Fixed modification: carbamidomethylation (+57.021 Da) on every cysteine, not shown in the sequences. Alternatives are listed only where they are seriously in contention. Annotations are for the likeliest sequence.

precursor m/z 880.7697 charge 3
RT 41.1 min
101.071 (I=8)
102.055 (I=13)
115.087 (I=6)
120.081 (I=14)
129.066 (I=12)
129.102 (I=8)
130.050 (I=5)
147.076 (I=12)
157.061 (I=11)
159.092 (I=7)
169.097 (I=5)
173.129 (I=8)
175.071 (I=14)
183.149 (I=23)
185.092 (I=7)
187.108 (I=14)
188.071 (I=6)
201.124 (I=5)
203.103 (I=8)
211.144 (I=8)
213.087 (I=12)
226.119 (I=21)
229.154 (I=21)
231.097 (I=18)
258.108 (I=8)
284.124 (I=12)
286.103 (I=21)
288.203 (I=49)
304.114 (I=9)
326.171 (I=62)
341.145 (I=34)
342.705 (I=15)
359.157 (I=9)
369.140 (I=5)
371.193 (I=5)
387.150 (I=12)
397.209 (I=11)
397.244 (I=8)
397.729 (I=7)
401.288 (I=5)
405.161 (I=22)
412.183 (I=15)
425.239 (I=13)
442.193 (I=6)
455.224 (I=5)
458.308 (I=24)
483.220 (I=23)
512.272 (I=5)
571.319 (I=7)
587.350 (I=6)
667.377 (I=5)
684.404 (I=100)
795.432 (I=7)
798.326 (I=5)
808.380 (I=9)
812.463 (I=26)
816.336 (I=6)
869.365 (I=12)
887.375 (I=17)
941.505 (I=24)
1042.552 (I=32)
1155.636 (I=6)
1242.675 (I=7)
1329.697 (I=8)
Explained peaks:
288.20: y2 +RL
401.29: y3 +I
458.31: y4 +G
587.35: y5 +E
684.40: y6 +P
342.71: y6++
812.46: y7 +Q
941.51: y8 +E
1042.55: y9 +T
1155.64: y10 +L
1242.68: y11 +S
1329.70: y12 +S
175.07: b2 +SS
304.11: b3 +E
405.16: b4 +T
816.34: b8
887.38: b9 +A
667.38: y6-NH3
795.43: y7-NH3
397.73: y7-H2O++
157.06: b2-H2O
286.10: b3-H2O
387.15: b4-H2O
798.33: b8-H2O
869.37: b9-H2O
147.08: a2
169.10: int AP
173.13: int SL-CO
183.15: int PI-CO
187.11: int VS
201.12: int SL
203.10: int ET-CO
211.14: int PI
213.09: int ET-H2O
226.12: int PQ
231.10: int ET
258.11: int EQ
284.12: int PEG
326.17: int PID
341.15: int PQD
359.16: int TEQ
397.21: int APID
412.18: int PQDA
425.24: int PIDV
442.19: int TPQD
483.22: int PQDAA
512.27: int PIDVS
101.07: imm Q
102.06: imm E
Top hit: SSETPQDAAPIDVSSLTEQPEGIRL
Reliability: 99%
PTMs: none; Precursor error: -2.0 ppm; Backbone bonds with an ion: 16 of 24; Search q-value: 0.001

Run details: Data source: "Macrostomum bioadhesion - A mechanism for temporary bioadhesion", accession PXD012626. This sample is of Macrostomum lignano origin. Recorded for this sample: strain: DV1; material: adhesive footprints. Proteolysis was carried out with chymotrypsin. Fragmentation by HCD; spectra measured on Q Exactive.